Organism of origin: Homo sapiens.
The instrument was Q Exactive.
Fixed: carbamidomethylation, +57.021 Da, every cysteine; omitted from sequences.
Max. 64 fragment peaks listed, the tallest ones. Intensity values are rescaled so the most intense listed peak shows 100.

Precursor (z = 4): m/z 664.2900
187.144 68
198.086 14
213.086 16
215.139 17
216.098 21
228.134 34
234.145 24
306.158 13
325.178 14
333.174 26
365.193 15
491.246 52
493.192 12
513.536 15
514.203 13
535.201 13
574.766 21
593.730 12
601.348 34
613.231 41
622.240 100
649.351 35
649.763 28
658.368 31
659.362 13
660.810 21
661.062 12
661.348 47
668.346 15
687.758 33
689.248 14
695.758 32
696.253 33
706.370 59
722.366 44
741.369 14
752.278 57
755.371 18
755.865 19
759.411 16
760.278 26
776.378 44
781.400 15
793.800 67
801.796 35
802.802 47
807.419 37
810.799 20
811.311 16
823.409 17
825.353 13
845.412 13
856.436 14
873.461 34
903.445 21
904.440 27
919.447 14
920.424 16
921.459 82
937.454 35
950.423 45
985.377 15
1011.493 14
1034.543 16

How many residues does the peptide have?
Residue count: 23.

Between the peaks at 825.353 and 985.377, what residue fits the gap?
Gap: 160.024 | Match: cysteine (C) with carbamidomethylation | Residue mass: 160.031

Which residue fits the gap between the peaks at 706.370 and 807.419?
Difference 101.049, in line with threonine (T) (residue mass 101.048).

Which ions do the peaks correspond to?
306.158: y2 +MR
649.351: y5 +PFV
325.178: y5²⁺
706.370: y6 +G
807.419: y7 +T
921.459: y8 +N
1034.543: y9 +I
228.134: b2 +VQ
365.193: b3 +H
825.353: b6 +CHY
985.377: b7 +C
493.192: b7²⁺
593.730: b10²⁺ +GGS
622.240: b11²⁺ +G
695.758: b12²⁺ +M(+15.99)
760.278: b13²⁺ +E
810.799: b14²⁺ +T
903.445: y8-H2O
904.440: y8-NH3
613.231: b11-H2O²⁺
801.796: b14-H2O²⁺
696.253: b12²⁺ M+1
811.311: b14²⁺ M+1

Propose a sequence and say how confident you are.
VQHCHYCGGSGM(+15.99)ETINTGPFVMR
Est. probability: 0.99

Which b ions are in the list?
b2, b3, b6, b7, b10, b11, b12, b13 and b14.

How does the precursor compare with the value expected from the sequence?
The calculated m/z comes out at 664.2896, for an error of +0.6 ppm.

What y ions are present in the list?
y2, y5, y6, y7, y8 and y9.